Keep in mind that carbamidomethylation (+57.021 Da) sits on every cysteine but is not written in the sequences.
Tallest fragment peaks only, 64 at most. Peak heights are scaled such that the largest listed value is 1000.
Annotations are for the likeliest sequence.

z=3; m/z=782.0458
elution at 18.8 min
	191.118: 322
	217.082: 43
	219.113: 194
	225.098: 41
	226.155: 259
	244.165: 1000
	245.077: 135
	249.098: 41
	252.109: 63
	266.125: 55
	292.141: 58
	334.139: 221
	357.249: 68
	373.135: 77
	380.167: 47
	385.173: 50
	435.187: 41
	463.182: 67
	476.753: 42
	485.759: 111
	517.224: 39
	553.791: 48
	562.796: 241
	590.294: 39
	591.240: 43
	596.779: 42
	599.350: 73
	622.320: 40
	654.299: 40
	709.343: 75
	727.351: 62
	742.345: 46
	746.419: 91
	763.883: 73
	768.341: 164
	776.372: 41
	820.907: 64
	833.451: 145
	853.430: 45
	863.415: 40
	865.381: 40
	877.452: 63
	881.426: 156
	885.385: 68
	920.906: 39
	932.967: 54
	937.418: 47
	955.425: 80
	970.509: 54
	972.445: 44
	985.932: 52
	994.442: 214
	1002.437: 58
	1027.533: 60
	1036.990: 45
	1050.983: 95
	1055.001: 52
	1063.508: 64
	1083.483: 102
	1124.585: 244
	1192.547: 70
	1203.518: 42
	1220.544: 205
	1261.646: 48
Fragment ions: a2 = 191.12 | int DE-CO = 217.08 | b2 = 219.11 | int HS = 225.10 | y2-H2O = 226.16 | y2 = 244.17 | int DE = 245.08 | int NH = 252.11 | int HQ = 266.13 | int HPG = 292.14 | b3 = 334.14 | y3 = 357.25 | int DEQ = 373.14 | int NHQ = 380.17 | a4 = 435.19 | b4 = 463.18 | y9-H2O++ = 476.75 | y9++ = 485.76 | int NHQH = 517.22 | y11-H2O++ = 553.79 | y11++ = 562.80 | b5 = 591.24 | y6 = 599.35 | y12-H2O++ = 622.32 | y19+++ = 709.34 | y7 = 746.42 | y14++ = 763.88 | precursor-NH3+++ = 776.37 | y15++ = 820.91 | y8 = 833.45 | y16++ = 877.45 | y17-NH3++ = 932.97 | b17++ = 937.42 | b8 = 955.43 | y9 = 970.51 | b18-NH3++ = 985.93 | b18++ = 994.44 | y10 = 1027.53 | b19++ = 1050.98 | y19-NH3++ = 1055.00 | y19++ = 1063.51 | b9 = 1083.48 | y11 = 1124.59 | a10 = 1192.55 | b10-NH3 = 1203.52 | b10 = 1220.54 | y12 = 1261.65
Peptide call: FADEQLNHQHPGHSFGANLPK
Confidence in the match: confident, 99%
Chemical formula: C104H150N32O31
Calculated mass: 2343.1145 Da
Precursor mass error: +0.5 ppm
Matched intensity: 84%
Bond coverage: 17 of 20
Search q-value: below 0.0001
Protein's organism: Aliivibrio salmonicida

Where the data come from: Sample organism: Aliivibrio salmonicida LFI1238. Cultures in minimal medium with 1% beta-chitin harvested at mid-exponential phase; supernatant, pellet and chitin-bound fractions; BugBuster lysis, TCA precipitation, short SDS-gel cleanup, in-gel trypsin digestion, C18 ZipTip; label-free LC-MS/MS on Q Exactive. Recorded for this sample: strain: LFI1238; medium: minimal medium with 1% beta-chitin as sole carbon source; time: mid-exponential phase. Enzyme: trypsin. Instrument: Q Exactive; fragmentation: HCD.